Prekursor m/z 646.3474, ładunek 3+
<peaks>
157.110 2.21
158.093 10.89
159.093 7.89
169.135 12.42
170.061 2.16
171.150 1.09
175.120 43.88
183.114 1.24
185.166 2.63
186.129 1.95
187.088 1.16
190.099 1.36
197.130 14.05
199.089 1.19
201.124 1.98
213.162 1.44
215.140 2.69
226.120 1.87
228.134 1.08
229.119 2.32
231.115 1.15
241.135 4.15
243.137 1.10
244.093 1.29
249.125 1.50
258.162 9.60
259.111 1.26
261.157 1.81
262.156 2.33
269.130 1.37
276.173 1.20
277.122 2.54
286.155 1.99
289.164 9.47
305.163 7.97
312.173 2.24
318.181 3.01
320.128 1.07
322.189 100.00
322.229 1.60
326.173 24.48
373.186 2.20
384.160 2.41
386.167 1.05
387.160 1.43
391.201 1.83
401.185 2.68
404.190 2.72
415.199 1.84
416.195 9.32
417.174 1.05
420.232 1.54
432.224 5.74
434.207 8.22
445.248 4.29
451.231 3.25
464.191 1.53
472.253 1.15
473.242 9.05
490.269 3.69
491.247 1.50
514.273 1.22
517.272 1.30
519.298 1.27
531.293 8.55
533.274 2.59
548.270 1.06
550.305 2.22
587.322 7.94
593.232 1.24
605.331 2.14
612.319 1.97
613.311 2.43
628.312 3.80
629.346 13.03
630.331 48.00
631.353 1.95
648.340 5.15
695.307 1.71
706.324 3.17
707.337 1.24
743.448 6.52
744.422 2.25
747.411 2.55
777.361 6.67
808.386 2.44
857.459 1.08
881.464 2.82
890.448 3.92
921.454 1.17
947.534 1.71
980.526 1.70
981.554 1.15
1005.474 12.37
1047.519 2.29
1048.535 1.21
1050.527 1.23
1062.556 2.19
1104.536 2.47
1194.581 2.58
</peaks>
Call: FKGSVEVQDGFLVVNGNK
Confidence in the match: 99%
Mods: none
Theoretical neutral mass: 1936.0054 Da
Backbone bonds with an ion: 13 of 17
Order taken from the database: F1-K2, G3-S4, L12-V13, N17-K18
Annotation:
ion	m/z
y2	261.157
y3	318.181
y4	432.224
y5	531.293
y7	743.448
y9	947.534
y10	1062.556
b2	276.173
b4	420.232
b5	519.298
b6	648.340
b7	747.411
b10	1047.519
b11	1194.581
y4-17	415.199
y5-17	514.273
b2-18	258.162
b3-18^2	158.093
b6-18	630.331
b8-18	857.459
int(DGF)	320.128

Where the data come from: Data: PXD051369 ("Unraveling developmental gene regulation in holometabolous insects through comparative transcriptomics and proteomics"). The sample is from Bombyx mori. The sample: material: whole animal; time: egg, freshly laid (white); stage: egg. Peptides were generated by digestion with trypsin. The fragmentation method was HCD, and the measurements were made on Orbitrap Exploris 480.